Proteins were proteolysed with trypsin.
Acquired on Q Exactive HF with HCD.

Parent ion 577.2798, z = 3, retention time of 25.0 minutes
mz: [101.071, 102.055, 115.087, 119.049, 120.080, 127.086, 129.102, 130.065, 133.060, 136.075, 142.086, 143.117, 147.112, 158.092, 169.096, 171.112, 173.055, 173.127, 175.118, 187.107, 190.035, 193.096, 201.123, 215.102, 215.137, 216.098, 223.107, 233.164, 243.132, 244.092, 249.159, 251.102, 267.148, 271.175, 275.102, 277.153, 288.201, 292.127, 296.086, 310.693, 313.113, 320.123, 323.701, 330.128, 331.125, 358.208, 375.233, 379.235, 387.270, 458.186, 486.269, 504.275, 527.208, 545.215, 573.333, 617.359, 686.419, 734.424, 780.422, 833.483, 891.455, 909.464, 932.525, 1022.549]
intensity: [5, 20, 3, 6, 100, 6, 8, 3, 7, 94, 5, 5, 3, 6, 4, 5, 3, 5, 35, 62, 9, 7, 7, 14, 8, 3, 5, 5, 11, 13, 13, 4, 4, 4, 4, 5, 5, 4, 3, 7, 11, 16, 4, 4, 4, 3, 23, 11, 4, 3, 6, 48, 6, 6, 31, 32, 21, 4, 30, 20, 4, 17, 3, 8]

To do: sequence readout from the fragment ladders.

The uncharged mass of the precursor at m/z 577.2798 (3+) is 1728.818 Da.

From the C-terminus, the y series, with water plus one proton (19.018) as its origin:
y1 175.118: +156.100 = R
y2 288.201: +113.083 = L/I
y3 375.233: +87.032 = S
y4 504.275: +129.042 = E
y5 617.359: +113.084 = L/I
y6 780.422: +163.063 = Y
y7 909.464: +129.042 = E
y8 1022.549: +113.085 = L/I
Last y ion to whole peptide (MH+): 707.28 = unidentified residues

b series | from N-terminus | start H+ (1.007):
b2 215.102: +214.095 = maybe D + V; order not shown
b3 330.128: +115.026 = D
b4 458.186: +128.058 = Q
b5 545.215: +87.029 = S

Given the precursor mass, the b ion at 545.215 and the y ion at 1022.549 break bonds that are 163.07 apart: Y

What the steps support is [214.095 Da]DQSYLEYLESLR; they leave the rest open. Read L as L or I.

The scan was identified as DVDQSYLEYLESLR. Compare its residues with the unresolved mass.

214.095 Da is DV, whose residues add up to 214.095.
The whole peptide comes to 1728.821 Da, against 1728.818 measured.

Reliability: almost certain
Assigned peaks: 175.118 (y1), 288.201 (y2), 375.233 (y3), 504.275 (y4), 617.359 (y5), 780.422 (y6), 909.464 (y7), 1022.549 (y8), 215.102 (b2), 330.128 (b3), 458.186 (b4), 545.215 (b5), 158.092 (y1-NH3), 271.175 (y2-NH3), 358.208 (y3-NH3), 486.269 (y4-H2O), 891.455 (y7-H2O), 527.208 (b5-H2O), 187.107 (a2), 173.127 (internal SL-CO), 201.123 (internal SL), 215.137 (internal LE-CO), 216.098 (internal QS), 223.107 (internal SY-CO), 243.132 (internal LE), 244.092 (internal DQ), 249.159 (internal YL-CO), 251.102 (internal SY), 277.153 (internal YL), 313.113 (internal DQS-H2O), 331.125 (internal DQS), 101.071 (imm. Q), 102.055 (imm. E), 136.075 (imm. Y)